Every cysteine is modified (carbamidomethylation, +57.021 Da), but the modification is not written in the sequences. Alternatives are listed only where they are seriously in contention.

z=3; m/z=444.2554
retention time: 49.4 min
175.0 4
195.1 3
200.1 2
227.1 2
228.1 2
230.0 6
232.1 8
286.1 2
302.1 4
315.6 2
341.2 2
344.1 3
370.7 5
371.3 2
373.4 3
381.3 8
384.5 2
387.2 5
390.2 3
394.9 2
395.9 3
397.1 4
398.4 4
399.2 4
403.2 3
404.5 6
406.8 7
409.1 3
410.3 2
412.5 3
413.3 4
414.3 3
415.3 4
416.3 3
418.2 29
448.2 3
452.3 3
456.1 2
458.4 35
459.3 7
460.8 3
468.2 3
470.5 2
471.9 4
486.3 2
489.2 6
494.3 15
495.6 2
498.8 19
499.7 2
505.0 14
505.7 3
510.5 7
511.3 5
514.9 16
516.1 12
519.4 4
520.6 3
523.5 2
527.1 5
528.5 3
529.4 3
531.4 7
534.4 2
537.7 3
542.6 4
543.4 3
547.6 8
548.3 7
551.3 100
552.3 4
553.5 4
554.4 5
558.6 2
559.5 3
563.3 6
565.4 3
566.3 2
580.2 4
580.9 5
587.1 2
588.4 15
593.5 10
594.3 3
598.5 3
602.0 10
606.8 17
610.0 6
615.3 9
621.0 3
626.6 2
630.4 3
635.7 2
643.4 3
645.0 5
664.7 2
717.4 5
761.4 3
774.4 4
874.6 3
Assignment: TQNIIMVLKDR (prob. 99%)
Calculated monoisotopic mass: 1329.7439 Da | Mass error: +0.4 ppm | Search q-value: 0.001 | Precursor neutral mass: 1329.744 Da | Residues whose order the peaks leave open: V7-L8, K9-D10
Marked peaks: 175.0 y1 | 230.0 b2 | 344.1 b3 | 418.2 y3 | 494.3 y8(2+) | 551.3 y9(2+) | 606.8 y10-17(2+) or y10-18(2+) | 615.3 y10(2+) | 630.4 y5 | 761.4 y6 | 874.6 y7

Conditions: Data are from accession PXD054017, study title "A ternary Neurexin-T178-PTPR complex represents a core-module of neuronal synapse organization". Species in the dataset: Mus musculus and Rattus norvegicus. Conditions of this sample: material: brain membrane fraction; genotype: NRX3 knockout; treatment: affinity purification with anti-NRX3; method: Orbitrap Elite, CID top10. Proteins were subjected to digestion with trypsin. The experiment used CID for fragmentation. Low-resolution MS/MS; allow 0.5 m/z on fragment masses.